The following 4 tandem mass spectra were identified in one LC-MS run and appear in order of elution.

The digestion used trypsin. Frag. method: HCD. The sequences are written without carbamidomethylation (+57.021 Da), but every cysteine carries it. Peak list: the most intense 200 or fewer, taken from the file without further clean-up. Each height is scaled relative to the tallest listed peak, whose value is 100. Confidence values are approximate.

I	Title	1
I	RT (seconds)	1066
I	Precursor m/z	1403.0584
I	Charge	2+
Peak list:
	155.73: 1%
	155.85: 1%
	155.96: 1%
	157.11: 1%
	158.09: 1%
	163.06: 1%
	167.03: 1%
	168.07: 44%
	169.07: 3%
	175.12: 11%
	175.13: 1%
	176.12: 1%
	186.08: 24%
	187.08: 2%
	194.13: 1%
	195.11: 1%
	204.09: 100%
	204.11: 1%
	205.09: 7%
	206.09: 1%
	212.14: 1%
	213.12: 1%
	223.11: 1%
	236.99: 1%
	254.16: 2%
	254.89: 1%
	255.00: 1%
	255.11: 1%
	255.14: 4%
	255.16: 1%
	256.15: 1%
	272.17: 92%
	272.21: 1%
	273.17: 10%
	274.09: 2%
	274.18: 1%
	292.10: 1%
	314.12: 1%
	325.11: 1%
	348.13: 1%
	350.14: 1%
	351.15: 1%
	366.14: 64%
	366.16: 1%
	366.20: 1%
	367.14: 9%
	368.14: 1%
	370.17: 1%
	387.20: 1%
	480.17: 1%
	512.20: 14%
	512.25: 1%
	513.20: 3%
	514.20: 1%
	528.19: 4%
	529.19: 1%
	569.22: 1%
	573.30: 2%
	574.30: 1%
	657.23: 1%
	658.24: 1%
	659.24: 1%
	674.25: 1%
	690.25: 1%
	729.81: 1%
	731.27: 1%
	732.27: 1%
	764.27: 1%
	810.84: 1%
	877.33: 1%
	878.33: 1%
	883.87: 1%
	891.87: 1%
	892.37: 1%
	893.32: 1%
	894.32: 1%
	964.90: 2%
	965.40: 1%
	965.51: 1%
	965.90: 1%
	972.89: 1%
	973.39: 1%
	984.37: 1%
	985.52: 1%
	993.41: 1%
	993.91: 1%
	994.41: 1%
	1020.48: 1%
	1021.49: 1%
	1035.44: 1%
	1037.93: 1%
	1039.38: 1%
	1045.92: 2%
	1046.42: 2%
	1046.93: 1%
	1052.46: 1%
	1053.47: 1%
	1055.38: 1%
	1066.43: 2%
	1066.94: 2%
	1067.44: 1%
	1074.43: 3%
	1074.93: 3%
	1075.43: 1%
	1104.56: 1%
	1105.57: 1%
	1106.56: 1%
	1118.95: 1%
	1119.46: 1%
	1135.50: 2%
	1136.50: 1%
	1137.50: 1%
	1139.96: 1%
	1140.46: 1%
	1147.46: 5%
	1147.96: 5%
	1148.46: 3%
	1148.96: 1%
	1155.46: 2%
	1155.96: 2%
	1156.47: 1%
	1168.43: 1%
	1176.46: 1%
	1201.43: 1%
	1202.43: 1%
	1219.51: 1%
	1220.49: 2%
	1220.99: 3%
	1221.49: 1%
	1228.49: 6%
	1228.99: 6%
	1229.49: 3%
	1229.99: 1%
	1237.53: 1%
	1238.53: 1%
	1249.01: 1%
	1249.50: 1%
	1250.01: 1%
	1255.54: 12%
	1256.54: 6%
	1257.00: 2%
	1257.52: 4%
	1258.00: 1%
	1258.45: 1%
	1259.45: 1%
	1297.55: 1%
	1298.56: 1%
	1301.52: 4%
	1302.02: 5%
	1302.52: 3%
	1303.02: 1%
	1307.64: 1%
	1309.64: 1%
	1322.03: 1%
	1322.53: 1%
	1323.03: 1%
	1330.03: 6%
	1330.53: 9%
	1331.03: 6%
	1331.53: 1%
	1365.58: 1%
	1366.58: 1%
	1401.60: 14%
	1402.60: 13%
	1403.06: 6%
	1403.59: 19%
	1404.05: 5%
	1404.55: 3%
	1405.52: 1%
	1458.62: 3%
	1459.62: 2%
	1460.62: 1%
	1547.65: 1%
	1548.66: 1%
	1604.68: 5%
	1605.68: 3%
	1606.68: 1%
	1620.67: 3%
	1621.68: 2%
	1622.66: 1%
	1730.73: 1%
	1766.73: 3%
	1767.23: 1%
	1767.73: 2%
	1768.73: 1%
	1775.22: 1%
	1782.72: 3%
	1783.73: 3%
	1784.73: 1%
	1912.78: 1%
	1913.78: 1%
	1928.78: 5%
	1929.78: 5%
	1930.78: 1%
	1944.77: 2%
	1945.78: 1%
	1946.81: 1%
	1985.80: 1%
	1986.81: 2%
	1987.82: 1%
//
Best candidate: SYNDSVDPR carrying about 1753 Da of N-glycan of unsettled composition
Confidence: good
Competing matches: nothing close
Fragment assignments:
- HexNAc oxonium, 204.09
- y2, 272.17
- HexHexNAc oxonium, 366.14
- HexNAc-2H2O oxonium, 168.07
- HexNAc-H2O oxonium, 186.08
- HexHexNAcFuc oxonium, 512.20
- Y1, 1255.54
- y1, 175.12
- y2 isotope, 273.17
- HexHexNAc oxonium isotope, 367.14
- HexNAc oxonium isotope, 205.09
- Y1 isotope, 1256.54
- prec++, 1403.06
- Y2+Fuc, 1604.68
- y2-NH3, 255.14
- Hex2HexNAc oxonium, 528.19
- Y4, 1782.72
- HexNAc-2H2O oxonium isotope, 169.07
- Y4 isotope, 1783.73
- Y2+Fuc isotope, 1605.68
- Y3, 1620.67
- HexHexNAcFuc oxonium isotope, 513.20
- Y2, 1458.62
- y5, 573.30
- Y5, 1944.77
- Y2 isotope, 1459.62
- y2-H2O, 254.16
- Y3 isotope, 1621.68
- HexNAc-H2O oxonium isotope, 187.08
- Y5 isotope, 1945.78
- y1-NH3, 158.09
- Y0, 1052.46
- Y5++, 972.89
- HexHexNAc oxonium 2nd isotope, 368.14
- Y4++, 891.87
- Y5++ isotope, 973.39
- Hex2HexNAc oxonium isotope, 529.19
- Y4 2nd isotope, 1784.73
- Y2+Fuc 2nd isotope, 1606.68
- y2 2nd isotope, 274.18
- y5 isotope, 574.30
- y1-H2O, 157.11
- HexNAc oxonium 2nd isotope, 206.09
- Y2 2nd isotope, 1460.62
- HexHexNAcFuc oxonium 2nd isotope, 514.20
- internal-YNDS, 480.17
- y2-NH3 isotope, 256.15
- y1 isotope, 176.12
- Y0 isotope, 1053.47

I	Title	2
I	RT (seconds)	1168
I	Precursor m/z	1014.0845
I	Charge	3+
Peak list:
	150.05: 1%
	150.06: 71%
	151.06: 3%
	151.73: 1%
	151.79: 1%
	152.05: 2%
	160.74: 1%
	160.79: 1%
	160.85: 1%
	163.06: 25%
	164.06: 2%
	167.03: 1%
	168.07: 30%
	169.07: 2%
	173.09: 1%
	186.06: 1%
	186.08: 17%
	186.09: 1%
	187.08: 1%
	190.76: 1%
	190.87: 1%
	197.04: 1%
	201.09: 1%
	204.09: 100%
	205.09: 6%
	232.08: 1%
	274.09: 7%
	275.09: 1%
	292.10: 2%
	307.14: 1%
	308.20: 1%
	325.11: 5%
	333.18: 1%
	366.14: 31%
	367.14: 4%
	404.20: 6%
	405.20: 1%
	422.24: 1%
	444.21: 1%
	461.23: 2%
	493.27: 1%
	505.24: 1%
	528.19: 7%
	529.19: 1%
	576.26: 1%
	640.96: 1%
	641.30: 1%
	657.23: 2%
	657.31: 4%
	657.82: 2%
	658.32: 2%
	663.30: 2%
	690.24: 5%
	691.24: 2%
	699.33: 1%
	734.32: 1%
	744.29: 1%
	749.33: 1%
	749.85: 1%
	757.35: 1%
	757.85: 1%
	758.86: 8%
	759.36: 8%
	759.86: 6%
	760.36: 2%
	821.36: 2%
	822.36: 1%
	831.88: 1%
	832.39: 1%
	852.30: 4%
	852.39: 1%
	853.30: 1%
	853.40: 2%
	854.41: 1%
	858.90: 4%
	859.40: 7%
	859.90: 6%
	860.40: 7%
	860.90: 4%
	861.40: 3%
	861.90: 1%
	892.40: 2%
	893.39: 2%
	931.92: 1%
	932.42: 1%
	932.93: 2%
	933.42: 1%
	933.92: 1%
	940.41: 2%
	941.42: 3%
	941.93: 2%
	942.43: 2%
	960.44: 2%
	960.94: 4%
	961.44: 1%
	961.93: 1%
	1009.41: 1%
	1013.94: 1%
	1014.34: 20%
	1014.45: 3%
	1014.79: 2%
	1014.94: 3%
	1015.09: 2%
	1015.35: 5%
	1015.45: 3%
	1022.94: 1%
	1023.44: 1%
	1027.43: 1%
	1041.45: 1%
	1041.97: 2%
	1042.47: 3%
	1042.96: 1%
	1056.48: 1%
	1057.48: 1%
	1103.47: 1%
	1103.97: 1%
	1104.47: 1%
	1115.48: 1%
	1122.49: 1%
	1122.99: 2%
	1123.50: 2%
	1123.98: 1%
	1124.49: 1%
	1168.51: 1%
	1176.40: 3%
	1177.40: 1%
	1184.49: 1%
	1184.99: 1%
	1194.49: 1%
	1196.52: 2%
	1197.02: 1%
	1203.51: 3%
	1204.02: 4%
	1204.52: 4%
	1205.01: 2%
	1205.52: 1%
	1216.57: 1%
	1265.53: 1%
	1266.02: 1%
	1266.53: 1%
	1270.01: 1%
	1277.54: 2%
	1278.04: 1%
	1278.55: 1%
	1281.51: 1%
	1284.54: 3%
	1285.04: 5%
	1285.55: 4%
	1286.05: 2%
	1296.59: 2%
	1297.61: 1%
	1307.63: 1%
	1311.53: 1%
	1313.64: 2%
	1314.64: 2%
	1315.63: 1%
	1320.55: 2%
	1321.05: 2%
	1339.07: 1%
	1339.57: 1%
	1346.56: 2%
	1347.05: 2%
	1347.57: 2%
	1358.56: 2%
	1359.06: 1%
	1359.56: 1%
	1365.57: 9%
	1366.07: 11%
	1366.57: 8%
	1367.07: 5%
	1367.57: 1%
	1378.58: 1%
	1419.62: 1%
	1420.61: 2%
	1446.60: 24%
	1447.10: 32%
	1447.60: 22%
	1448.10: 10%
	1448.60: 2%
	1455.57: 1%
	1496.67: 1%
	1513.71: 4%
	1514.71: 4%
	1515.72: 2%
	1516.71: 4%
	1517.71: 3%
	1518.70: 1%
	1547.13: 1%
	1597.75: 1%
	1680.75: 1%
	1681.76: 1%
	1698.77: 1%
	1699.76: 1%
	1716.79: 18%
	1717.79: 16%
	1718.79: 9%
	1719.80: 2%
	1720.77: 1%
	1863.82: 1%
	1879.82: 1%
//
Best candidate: AEPPLNASASDQGEK carrying about 1525 Da of N-glycan of unsettled composition, taking the precursor as the M+2 isotope peak
Confidence: good
Competing matches: nothing close
Fragment assignments:
- HexNAc oxonium, 204.09
- HexHexNAc oxonium, 366.14
- HexNAc-2H2O oxonium, 168.07
- Y1, 1716.79
- HexNAc-H2O oxonium, 186.08
- Y1 isotope, 1717.79
- Y1 2nd isotope, 1718.79
- Hex2HexNAc oxonium, 528.19
- Y1++ isotope, 859.40
- Y1++ 3rd isotope, 860.40
- HexNAc oxonium isotope, 205.09
- Y1++ 2nd isotope, 859.90
- HexHexNAc oxonium isotope, 367.14
- Y5++ 2nd isotope, 1204.52
- Y0, 1513.71
- Y5++ isotope, 1204.02
- Y0 isotope, 1514.71
- Y2++ isotope, 960.94
- Y1++, 858.90
- y13++, 657.31
- Y5++, 1203.51
- y8, 821.36
- HexNAc-2H2O oxonium isotope, 169.07
- y13, 1313.64
- y13++ isotope, 657.82
- Y2++, 960.44
- Y1 3rd isotope, 1719.80
- Y4++ isotope, 1122.99
- y9, 892.40
- Y4++ 2nd isotope, 1123.50
- y13 isotope, 1314.64
- y4, 461.23
- Y5++ 3rd isotope, 1205.01
- y6, 663.30
- Y0 2nd isotope, 1515.72
- y13++ 2nd isotope, 658.32
- y13-NH3, 1296.59
- internal-PPL, 308.20
- y8 isotope, 822.36
- Hex2HexNAc oxonium isotope, 529.19
- Y2++ 2nd isotope, 961.44
- Y4++, 1122.49
- a2, 173.09
- y3, 333.18
- y7, 734.32
- HexNAc-H2O oxonium isotope, 187.08
- internal-PPLNA, 493.27
- internal-PPLN, 422.24
- internal-NA, 186.09
- Y2++ 3rd isotope, 961.93

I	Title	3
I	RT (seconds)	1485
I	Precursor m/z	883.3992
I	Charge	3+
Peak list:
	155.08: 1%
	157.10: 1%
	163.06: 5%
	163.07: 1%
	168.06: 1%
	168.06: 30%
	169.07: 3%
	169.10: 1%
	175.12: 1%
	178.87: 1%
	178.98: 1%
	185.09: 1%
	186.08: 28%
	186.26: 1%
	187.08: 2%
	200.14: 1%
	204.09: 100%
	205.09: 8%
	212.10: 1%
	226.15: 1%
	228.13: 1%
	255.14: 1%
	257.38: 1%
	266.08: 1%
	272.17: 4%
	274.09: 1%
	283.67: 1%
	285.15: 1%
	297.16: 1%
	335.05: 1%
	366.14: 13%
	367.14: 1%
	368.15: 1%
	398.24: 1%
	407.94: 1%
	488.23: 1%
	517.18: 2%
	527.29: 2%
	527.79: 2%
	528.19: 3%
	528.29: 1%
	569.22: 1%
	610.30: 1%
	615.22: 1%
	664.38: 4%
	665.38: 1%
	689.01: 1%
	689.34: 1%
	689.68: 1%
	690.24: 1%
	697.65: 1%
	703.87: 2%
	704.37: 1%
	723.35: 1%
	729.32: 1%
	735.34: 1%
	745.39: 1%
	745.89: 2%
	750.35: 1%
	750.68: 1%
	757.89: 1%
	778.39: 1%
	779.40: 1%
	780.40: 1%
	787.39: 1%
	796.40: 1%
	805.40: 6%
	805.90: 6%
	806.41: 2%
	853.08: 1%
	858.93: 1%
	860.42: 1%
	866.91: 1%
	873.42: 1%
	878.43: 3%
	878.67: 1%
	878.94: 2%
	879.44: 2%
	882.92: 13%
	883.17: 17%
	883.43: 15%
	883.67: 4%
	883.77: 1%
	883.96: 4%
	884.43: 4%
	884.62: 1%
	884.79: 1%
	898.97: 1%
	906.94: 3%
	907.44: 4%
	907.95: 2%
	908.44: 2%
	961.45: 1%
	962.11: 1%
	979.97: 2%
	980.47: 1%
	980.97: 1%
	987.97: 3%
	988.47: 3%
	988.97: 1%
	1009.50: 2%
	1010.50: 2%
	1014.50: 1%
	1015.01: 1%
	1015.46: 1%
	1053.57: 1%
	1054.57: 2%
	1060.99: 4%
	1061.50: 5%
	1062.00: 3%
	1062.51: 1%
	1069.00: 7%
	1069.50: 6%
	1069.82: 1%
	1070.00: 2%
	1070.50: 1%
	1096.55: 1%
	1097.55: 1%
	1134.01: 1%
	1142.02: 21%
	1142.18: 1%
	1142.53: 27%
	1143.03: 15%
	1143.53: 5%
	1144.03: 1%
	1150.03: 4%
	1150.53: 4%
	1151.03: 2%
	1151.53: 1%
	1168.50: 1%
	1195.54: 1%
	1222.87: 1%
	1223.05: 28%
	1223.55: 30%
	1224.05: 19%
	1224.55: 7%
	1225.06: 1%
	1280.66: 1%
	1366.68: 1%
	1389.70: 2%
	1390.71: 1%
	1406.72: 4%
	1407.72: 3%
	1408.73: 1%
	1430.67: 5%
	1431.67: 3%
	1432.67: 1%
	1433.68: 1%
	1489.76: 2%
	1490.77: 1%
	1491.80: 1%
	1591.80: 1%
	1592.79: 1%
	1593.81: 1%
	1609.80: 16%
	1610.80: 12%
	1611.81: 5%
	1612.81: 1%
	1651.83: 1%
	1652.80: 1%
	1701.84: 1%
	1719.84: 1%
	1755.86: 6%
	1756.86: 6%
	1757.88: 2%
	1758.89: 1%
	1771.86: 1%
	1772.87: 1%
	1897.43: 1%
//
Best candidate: GLN(HexNAc3Hex3Fuc1)LTEDTYKPR
Confidence: good
Competing matches: nothing close
Fragment assignments:
- HexNAc oxonium, 204.09
- HexNAc-2H2O oxonium, 168.06
- HexNAc-H2O oxonium, 186.08
- Y1, 1609.80
- HexHexNAc oxonium, 366.14
- Y1 isotope, 1610.80
- HexNAc oxonium isotope, 205.09
- Y4++, 1069.00
- Y1++, 805.40
- Y1++ isotope, 805.90
- Y4++ isotope, 1069.50
- Y1+Fuc, 1755.86
- Y1+Fuc isotope, 1756.86
- Y1 2nd isotope, 1611.81
- Y0, 1406.72
- Y5++, 1150.03
- Y5++ isotope, 1150.53
- y2, 272.17
- y5, 664.38
- Y2++ isotope, 907.44
- Y3++, 987.97
- Y1+Fuc++, 878.43
- Y3++ isotope, 988.47
- Y0 isotope, 1407.72
- Hex2HexNAc oxonium, 528.19
- HexNAc-2H2O oxonium isotope, 169.07
- Y2++, 906.94
- y8, 1009.50
- Y2+Fuc++, 979.97
- Y5++ 2nd isotope, 1151.03
- Y1+Fuc++ isotope, 878.94
- Y0++, 703.87
- Y4++ 2nd isotope, 1070.00
- Y1+Fuc 2nd isotope, 1757.88
- Y1++ 2nd isotope, 806.41
- HexNAc-H2O oxonium isotope, 187.08
- Y1+Fuc++ 2nd isotope, 879.44
- Y2++ 3rd isotope, 908.44
- Y2++ 2nd isotope, 907.95
- y8 isotope, 1010.50
- y6, 779.40
- Y4++ 3rd isotope, 1070.50
- Y5++ 3rd isotope, 1151.53
- Y1 3rd isotope, 1612.81
- Y3++ 2nd isotope, 988.97
- HexHexNAc oxonium isotope, 367.14
- y5 isotope, 665.38
- Y2+Fuc++ isotope, 980.47
- Y0++ isotope, 704.37
- internal-KP, 226.15
- b4, 398.24
- internal-LN-CO, 200.14
- Y0 2nd isotope, 1408.73
- Y2+Fuc++ 2nd isotope, 980.97
- y6 isotope, 780.40
- Y1+Fuc 3rd isotope, 1758.89
- internal-LN, 228.13
- HexHexNAc oxonium 2nd isotope, 368.15

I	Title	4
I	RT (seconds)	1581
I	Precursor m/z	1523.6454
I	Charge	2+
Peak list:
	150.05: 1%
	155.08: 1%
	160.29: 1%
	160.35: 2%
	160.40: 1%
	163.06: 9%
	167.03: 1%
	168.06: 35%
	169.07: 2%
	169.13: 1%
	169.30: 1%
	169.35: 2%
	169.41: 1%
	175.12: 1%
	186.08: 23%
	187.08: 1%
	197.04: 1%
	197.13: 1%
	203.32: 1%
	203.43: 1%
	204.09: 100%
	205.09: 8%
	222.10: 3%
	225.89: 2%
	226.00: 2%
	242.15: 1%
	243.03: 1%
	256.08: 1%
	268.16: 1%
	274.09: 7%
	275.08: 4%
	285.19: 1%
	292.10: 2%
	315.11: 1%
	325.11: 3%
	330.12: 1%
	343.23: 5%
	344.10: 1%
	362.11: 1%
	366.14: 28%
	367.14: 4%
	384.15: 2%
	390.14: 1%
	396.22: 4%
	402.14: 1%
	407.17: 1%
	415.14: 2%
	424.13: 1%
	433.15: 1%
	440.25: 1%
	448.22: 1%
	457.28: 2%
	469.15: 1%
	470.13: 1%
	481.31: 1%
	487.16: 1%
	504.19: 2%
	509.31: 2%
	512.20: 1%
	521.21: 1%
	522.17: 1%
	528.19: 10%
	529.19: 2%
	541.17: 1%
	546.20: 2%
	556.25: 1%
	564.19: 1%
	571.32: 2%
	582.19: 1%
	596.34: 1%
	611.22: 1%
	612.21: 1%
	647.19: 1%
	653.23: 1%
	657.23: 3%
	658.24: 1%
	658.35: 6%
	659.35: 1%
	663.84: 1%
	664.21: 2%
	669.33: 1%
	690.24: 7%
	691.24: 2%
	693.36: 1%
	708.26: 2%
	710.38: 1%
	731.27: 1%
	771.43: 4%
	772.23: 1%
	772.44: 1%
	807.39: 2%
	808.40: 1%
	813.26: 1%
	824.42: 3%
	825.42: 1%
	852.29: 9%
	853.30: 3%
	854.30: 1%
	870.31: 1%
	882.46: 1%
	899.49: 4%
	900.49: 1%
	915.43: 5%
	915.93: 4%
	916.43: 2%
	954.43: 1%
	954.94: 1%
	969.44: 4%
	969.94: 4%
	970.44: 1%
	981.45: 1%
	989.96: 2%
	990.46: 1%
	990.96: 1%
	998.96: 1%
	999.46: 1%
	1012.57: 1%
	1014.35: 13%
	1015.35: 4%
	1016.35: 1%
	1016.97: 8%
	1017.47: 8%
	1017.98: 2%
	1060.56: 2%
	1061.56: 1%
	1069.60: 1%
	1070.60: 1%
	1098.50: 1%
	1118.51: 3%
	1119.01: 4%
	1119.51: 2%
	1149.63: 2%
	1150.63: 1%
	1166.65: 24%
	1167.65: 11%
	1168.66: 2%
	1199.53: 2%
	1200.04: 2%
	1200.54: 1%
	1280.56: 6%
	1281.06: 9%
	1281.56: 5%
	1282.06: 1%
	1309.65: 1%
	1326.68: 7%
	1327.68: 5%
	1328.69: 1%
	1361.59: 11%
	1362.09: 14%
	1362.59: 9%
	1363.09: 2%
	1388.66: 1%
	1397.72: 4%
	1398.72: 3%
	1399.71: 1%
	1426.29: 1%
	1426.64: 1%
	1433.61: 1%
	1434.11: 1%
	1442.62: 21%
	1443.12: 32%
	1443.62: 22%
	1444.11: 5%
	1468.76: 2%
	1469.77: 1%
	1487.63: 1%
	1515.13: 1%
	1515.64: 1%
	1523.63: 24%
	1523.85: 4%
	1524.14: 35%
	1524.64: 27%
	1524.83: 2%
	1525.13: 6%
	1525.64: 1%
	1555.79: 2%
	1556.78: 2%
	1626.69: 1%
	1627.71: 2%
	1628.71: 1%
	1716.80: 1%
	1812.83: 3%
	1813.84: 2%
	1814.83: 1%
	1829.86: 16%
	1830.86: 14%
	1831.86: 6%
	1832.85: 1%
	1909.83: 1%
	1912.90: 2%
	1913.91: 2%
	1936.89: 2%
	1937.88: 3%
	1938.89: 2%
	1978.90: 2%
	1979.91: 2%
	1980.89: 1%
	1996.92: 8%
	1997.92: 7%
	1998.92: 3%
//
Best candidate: NCSAACPGLQLSNNPVK with an N-glycan of about 1216 Da, composition not settled
Confidence: good
Competing matches: nothing close
Fragment assignments:
- HexNAc oxonium, 204.09
- HexNAc-2H2O oxonium, 168.06
- prec++ isotope, 1524.14
- HexHexNAc oxonium, 366.14
- prec++ 2nd isotope, 1524.64
- y11, 1166.65
- prec++, 1523.63
- HexNAc-H2O oxonium, 186.08
- Y0, 1829.86
- Y0 isotope, 1830.86
- Y5++ isotope, 1362.09
- y11 isotope, 1167.65
- Y5++, 1361.59
- Hex2HexNAc oxonium, 528.19
- Y5++ 2nd isotope, 1362.59
- Y4++ isotope, 1281.06
- HexNAc oxonium isotope, 205.09
- Y1++, 1016.97
- Y1++ isotope, 1017.47
- y12, 1326.68
- prec++ 3rd isotope, 1525.13
- y6, 658.35
- Y4++, 1280.56
- Y0 2nd isotope, 1831.86
- y3, 343.23
- Y4++ 2nd isotope, 1281.56
- Y0++, 915.43
- y12 isotope, 1327.68
- y13, 1397.72
- Y0++ isotope, 915.93
- y7, 771.43
- Y2++ isotope, 1119.01
- HexHexNAc oxonium isotope, 367.14
- b2, 275.08
- internal-PGLQ, 396.22
- y8, 899.49
- Y2++, 1118.51
- y13 isotope, 1398.72
- HexNAc-2H2O oxonium isotope, 169.07
- y15, 1555.79
- Y1++ 2nd isotope, 1017.98
- y11-NH3, 1149.63
- y11 2nd isotope, 1168.66
- b6, 664.21
- b5, 504.19
- Hex2HexNAc oxonium isotope, 529.19
- y15 isotope, 1556.78
- y4, 457.28
- y14, 1468.76
- Y3++ isotope, 1200.04
- internal-PGLQL, 509.31
- Y0++ 2nd isotope, 916.43
- Y3++, 1199.53
- b4-H2O, 415.14
- Y5++ 3rd isotope, 1363.09
- y5, 571.32
- Y2++ 2nd isotope, 1119.51
- y6 isotope, 659.35
- y14 isotope, 1469.77
- y8-NH3, 882.46
- y7 isotope, 772.44
- HexNAc-H2O oxonium isotope, 187.08
- y10, 1069.60
- y12 2nd isotope, 1328.69
- y11-NH3 isotope, 1150.63
- y12++, 663.84
- Y4++ 3rd isotope, 1282.06
- Y3++ 2nd isotope, 1200.54
- y9, 1012.57
- b3-H2O, 344.10
- b5-NH3, 487.16
- internal-PGL, 268.16
- y8 isotope, 900.49
- internal-PG, 155.08
- internal-PV-CO, 169.13
- internal-PGLQLS, 596.34
- internal-PV, 197.13
- Y0 3rd isotope, 1832.85
- internal-CPG, 315.11
- y10 isotope, 1070.60
- y13 2nd isotope, 1399.71
- internal-LQ, 242.15
- internal-CSAA, 390.14